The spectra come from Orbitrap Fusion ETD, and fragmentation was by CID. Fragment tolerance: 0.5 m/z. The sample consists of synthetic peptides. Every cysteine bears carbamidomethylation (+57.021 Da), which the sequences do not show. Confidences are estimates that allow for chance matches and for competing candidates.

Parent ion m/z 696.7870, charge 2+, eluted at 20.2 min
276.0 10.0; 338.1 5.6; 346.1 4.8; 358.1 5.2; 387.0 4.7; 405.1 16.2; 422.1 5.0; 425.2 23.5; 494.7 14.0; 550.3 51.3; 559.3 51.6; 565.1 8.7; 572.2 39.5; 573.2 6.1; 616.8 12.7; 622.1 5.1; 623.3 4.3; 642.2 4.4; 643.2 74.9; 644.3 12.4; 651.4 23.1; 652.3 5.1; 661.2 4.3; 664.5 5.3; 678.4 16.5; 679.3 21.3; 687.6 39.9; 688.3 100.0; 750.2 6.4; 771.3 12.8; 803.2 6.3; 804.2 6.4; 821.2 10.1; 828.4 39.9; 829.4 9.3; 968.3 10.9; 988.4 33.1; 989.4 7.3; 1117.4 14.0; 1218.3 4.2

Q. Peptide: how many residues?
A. Residues: 11.

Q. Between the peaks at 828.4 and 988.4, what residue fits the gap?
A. Gap: 160.0 | Match: cysteine (C) with carbamidomethylation | Residue mass: 160.0

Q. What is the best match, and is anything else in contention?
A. CDECGKAFSYR (0.99)

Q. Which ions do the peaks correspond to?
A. b2 at 276.0, y2 at 338.1, b3-H2O at 387.0, b3 at 405.1, y3 at 425.2, y8^2 at 494.7, y9-H2O^2 at 550.3, y9^2 at 559.3, b4 at 565.1, y4 at 572.2, y4 13C at 573.2, y10^2 at 616.8, b5 at 622.1, y5 at 643.2, y5 13C at 644.3, precursor-H2O^2 at 687.6, b6 at 750.2, y6 at 771.3, b7-H2O at 803.2, b7-NH3 at 804.2, b7 at 821.2, y7 at 828.4, y7 13C at 829.4, b8 at 968.3, y8 at 988.4, y8 13C at 989.4, y9 at 1117.4, b10 at 1218.3